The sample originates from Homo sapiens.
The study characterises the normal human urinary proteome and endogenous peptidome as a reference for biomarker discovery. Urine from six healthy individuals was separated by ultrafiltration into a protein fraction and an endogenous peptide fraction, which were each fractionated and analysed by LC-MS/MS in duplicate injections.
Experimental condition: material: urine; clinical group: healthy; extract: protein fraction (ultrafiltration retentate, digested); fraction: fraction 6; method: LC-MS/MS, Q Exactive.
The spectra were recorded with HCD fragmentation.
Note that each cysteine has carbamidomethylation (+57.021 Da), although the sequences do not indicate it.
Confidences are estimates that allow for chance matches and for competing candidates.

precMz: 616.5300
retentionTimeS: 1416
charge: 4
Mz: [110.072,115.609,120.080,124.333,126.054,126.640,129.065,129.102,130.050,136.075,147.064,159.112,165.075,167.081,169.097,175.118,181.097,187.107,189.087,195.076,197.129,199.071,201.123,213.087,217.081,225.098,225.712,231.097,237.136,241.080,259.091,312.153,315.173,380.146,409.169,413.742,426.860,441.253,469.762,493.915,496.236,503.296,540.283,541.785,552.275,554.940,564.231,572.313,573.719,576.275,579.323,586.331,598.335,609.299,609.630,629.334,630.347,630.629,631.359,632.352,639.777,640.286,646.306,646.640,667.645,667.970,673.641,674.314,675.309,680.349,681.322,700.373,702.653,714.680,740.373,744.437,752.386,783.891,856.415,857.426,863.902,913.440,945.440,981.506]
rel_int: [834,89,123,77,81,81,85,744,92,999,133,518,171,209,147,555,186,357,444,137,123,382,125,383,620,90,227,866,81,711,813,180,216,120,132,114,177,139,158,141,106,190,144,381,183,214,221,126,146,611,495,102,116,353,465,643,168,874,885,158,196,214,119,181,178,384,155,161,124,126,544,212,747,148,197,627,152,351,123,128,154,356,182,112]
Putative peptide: EEVSEYCSHM[+15.9949]IGSGHLQSLQR [99%]
PTMs: oxidation on M10
Theoretical neutral mass: 2462.0955 Da
Mass error: -1.9 ppm
Organism: Homo sapiens
Measured neutral mass: 2462.091 Da
Fragment assignments:
136.075  Y immonium
631.359  y5+
630.629  y16+++
231.097  a2+
110.072  H immonium
259.091  b2+
702.653  y18+++
241.080  b2-H2O+
744.437  y6+
217.081  int. SE
576.275  y15+++
175.118  y1+
159.112  int. VS-CO
189.087  int. SE-CO
199.071  int. SE-H2O
541.785  y10++
187.107  int. VS
913.440  y16-CH4SO++
783.891  y14++
740.373  y13++
503.296  y4+
945.440  y16++
469.762  y8++
673.641  y17+++
863.902  y15++
169.097  int. VS-H2O
493.915  y13+++
441.253  y7++
201.123  int. SL
380.146  int. SEY
598.335  y11++
225.098  int. SH